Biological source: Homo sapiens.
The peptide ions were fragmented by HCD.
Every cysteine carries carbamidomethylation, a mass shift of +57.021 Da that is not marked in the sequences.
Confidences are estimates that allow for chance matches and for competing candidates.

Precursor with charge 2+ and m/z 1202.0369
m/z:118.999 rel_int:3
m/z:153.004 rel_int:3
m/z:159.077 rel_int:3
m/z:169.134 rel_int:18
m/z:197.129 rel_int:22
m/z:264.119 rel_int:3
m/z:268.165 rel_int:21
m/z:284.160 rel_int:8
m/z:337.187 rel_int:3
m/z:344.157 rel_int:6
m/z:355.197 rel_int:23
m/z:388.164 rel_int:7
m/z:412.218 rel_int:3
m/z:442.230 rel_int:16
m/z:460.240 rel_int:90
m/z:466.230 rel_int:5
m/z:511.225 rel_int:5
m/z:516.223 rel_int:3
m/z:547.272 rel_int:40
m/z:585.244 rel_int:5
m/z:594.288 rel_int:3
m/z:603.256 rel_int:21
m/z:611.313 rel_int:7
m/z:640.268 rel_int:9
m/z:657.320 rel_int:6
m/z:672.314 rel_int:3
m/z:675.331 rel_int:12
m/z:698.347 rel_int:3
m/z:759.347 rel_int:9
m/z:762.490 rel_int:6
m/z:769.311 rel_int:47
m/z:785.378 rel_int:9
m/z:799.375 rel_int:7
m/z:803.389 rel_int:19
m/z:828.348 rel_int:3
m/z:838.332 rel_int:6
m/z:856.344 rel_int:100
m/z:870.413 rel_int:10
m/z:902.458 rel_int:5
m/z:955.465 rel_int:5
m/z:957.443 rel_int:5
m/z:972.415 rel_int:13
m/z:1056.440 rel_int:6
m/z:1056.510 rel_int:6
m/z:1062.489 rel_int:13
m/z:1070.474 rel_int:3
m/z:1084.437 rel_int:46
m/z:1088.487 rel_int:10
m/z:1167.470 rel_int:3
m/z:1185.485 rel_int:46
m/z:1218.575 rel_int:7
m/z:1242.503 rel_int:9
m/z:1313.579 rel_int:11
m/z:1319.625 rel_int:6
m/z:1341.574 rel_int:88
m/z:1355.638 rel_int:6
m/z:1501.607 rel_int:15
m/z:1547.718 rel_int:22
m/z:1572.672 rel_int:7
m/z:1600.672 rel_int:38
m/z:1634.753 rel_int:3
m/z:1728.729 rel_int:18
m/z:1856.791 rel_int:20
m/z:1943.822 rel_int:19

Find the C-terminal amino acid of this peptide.
Serine (S).

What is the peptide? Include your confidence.
(pyro)-QGADREESPMTGVCVQQSPVASS
Confidence in the match: 0.99

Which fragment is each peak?
159.077,internal TG
169.134,internal PV-CO
197.129,internal PV
264.119,y3
268.165,internal PVA
284.160,internal SPV
344.157,internal QQS
355.197,internal SPVA
388.164,internal CVQ
412.218,internal QSPV
442.230,y5-H2O
460.240,y5
511.225,b5
516.223,internal CVQQ
547.272,y6
640.268,b6
657.320,y7-H2O
675.331,y7
769.311,b7
785.378,y8-H2O
803.389,y8
828.348,a8
838.332,b8-H2O
856.344,b8
902.458,y9
972.415,b18++
1056.440,a10
1062.489,y10
1070.474,b20++
1084.437,b10
1167.470,b11-H2O
1185.485,b11
1218.575,y12
1242.503,b12
1313.579,a13
1319.625,y13
1341.574,b13
1501.607,b14
1547.718,y15
1572.672,a15
1600.672,b15
1634.753,y16
1728.729,b16
1856.791,b17
1943.822,b18

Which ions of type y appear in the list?
y3, y5, y6, y7, y8, y9, y10, y12, y13, y15 and y16.